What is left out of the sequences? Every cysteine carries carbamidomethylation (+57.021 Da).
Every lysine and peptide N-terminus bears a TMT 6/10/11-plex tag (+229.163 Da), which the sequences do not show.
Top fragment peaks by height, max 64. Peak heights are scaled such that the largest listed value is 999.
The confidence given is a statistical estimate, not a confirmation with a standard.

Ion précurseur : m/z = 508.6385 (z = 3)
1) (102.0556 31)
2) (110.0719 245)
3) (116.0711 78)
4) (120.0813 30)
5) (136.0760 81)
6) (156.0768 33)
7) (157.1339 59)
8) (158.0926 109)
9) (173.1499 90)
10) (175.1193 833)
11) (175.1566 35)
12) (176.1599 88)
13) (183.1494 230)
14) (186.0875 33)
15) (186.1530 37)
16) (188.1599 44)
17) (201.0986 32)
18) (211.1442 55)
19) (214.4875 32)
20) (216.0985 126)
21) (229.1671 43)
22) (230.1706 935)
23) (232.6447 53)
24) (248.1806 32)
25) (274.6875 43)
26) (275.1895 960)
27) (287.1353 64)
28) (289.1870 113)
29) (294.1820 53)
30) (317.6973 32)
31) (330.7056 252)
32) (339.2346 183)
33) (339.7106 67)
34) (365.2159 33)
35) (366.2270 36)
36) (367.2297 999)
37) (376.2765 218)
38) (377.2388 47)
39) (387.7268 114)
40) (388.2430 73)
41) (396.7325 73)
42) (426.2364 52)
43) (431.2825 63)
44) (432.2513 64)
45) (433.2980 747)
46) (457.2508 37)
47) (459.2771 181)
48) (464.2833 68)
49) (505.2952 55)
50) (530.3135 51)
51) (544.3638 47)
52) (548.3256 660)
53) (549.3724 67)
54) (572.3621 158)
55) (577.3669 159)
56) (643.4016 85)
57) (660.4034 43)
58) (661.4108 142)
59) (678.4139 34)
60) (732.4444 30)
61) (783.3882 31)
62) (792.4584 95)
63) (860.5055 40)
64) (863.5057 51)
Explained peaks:
110.0719,immonium H
158.0926,internal NA-CO
183.1494,internal PI-CO
186.0875,internal NA
211.1442,internal PI
216.0985,internal TN
230.1706,intact tag
232.6447,b2^2
287.1353,internal TNA
289.1870,b3^2
330.7056,b4-H2O^2
339.2346,a1
339.7106,b4^2
367.2297,b1
376.2765,y1
387.7268,b5-H2O^2
396.7325,b5^2
426.2364,internal PITN
432.2513,b6^2
433.2980,y2
464.2833,b2
530.3135,y3-H2O
548.3256,y3
549.3724,a3
577.3669,b3
643.4016,y4-H2O
660.4034,b4-H2O
661.4108,y4
678.4139,b4
732.4444,y5
792.4584,b5
Ranked matches: {"HPITNAIDGK": 0.99}
Chemical formula: C62[13C]8H116N16[15N]2O19
Monoisotopic mass: 1522.8873 Da
Backbone bonds with an ion: 9 of 9
From protein: Laminin subunit alpha-2 (Lama2, Q60675)
Observed mass: 1522.894 Da
Order taken from the database: none

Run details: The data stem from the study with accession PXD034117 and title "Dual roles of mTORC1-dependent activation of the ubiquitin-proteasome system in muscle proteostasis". The sample originates from Mus musculus. Experimental condition: material: skeletal muscle. Protein cleavage by trypsin. Measurements were performed with Q Exactive HF as the instrument.